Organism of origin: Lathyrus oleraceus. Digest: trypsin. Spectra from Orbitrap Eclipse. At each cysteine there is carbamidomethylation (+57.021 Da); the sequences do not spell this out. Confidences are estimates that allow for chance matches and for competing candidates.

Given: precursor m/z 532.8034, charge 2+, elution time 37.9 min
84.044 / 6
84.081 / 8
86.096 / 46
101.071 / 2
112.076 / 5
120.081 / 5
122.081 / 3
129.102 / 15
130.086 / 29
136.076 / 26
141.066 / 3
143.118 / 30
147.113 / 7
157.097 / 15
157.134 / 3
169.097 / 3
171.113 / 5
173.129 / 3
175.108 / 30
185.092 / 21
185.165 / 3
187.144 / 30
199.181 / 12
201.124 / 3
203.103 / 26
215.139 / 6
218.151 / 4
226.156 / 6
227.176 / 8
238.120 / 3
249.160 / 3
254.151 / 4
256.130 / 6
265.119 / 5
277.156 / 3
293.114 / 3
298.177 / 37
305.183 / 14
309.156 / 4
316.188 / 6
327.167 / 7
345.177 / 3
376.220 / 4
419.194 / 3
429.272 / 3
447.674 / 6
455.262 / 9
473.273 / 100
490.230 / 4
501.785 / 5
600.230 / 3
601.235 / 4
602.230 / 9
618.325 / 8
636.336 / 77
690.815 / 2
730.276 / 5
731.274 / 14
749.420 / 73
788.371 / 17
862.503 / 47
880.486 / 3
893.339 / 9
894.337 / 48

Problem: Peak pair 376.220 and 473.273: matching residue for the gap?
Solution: Subtraction gives 97.053, which matches the residue mass of proline (P) (97.053).

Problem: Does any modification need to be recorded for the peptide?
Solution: Modifications to report: none.

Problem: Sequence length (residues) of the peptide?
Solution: Length: 10 residues.

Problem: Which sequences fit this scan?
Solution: TTILYPASAK
Assignment confidence: very strong

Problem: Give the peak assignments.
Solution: y1 = 147.113 | y2 = 218.151 | y3 = 305.183 | y4 = 376.220 | y5 = 473.273 | y6 = 636.336 | y7 = 749.420 | y8 = 862.503 | b2 = 203.103 | b3 = 316.188 | b4 = 429.272 | y1-H2O = 129.102 | y1-NH3 = 130.086 | y2-NH3 = 201.124 | y5-H2O = 455.262 | y6-H2O = 618.325 | b2-H2O = 185.092 | b3-H2O = 298.177 | a2 = 175.108 | internal PA = 169.097 | internal TI-CO = 187.144 | internal IL-CO = 199.181 | internal TI = 215.139 | internal IL = 227.176 | internal PAS-H2O = 238.120 | internal LY-CO = 249.160 | internal PAS = 256.130 | internal LY = 277.156 | internal PASA = 327.167 | internal YPAS = 419.194 | K-NH3 immonium = 84.081 | L/I immonium = 86.096 | Y immonium = 136.076

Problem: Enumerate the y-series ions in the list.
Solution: y1, y2, y3, y4, y5, y6, y7 and y8.

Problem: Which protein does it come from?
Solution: Uroporphyrinogen-III synthase (KIW84_051512, A0A9D4WML3, Pisum sativum), residues 181 to 190.